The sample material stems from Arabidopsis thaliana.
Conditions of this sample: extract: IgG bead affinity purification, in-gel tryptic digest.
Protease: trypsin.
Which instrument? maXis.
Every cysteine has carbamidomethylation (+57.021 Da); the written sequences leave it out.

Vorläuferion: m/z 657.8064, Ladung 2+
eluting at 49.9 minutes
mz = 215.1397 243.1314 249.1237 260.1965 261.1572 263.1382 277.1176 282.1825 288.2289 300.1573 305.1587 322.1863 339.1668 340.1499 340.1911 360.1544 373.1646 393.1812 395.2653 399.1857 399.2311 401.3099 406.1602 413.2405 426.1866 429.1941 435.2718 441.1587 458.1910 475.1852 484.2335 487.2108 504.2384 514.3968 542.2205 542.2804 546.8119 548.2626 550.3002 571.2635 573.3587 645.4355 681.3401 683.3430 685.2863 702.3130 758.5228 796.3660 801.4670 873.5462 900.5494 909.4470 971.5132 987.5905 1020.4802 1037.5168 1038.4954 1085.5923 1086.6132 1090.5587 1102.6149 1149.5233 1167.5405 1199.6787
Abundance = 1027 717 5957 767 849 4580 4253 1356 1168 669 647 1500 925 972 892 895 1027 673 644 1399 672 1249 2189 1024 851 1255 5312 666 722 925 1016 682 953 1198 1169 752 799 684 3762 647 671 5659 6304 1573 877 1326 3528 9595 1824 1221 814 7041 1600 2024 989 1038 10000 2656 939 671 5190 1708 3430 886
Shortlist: {"FEELN(deam)MDLFR": "99%"}
Mods: deamidation on N5
Molecular formula: C59H87N13O19S
Theoretical neutral mass: 1313.5962 Da
Error: +1.6 ppm
Explained intensity: 49%
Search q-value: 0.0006
Annotation: [(249.1237, "a2"), (277.1176, "b2"), (305.1587, "y2-NH3"), (322.1863, "y2"), (406.1602, "b3"), (435.2718, "y3"), (475.1852, "internal-LN(deam)MD"), (550.3002, "y4"), (681.3401, "y5"), (796.3660, "y6"), (909.4470, "y7"), (1020.4802, "y8-H2O"), (1038.4954, "y8"), (1149.5233, "y9-H2O"), (1167.5405, "y9")]